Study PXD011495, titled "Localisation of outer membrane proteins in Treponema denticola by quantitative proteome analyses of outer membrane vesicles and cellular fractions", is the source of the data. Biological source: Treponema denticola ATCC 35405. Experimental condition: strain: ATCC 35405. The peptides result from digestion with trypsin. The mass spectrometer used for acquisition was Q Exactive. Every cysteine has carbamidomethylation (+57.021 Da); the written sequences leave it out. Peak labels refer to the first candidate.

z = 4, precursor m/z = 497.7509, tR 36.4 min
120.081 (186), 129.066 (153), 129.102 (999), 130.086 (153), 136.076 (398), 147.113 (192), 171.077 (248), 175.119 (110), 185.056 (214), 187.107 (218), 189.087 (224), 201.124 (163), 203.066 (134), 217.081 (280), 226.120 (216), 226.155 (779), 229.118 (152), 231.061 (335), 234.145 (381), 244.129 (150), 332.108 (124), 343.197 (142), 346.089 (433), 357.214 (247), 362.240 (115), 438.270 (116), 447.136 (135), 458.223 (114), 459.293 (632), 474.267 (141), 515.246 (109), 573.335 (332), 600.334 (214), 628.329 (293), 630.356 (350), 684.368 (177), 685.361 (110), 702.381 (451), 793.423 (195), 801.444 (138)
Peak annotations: 147.113 is y(1) | 234.145 is y(2) | 362.240 is y(3) | 459.293 is y(4) | 573.335 is y(5) | 702.381 is y(6) | 801.444 is y(7) | 229.118 is b(2) | 357.214 is b(3) | 628.329 is b(6) | 129.102 is y(1)-H2O | 130.086 is y(1)-NH3 | 684.368 is y(6)-H2O | 438.270 is b(4)-H2O | 201.124 is a(2) | 600.334 is a(6) | 332.108 is int TDD | 343.197 is int DKV | 346.089 is int DDD | 447.136 is int TDDD | 458.223 is int DKVD
Plausible peptides: {"IDKVDGITDDDVENPKSK": 0.99}
Calculated monoisotopic mass: 1986.9746 Da; Matched intensity: 56%; Taxon: Treponema denticola; Precursor neutral mass: 1986.974 Da; Order not fixed by the main ion series: I1-D2, V4-G6, I7-D11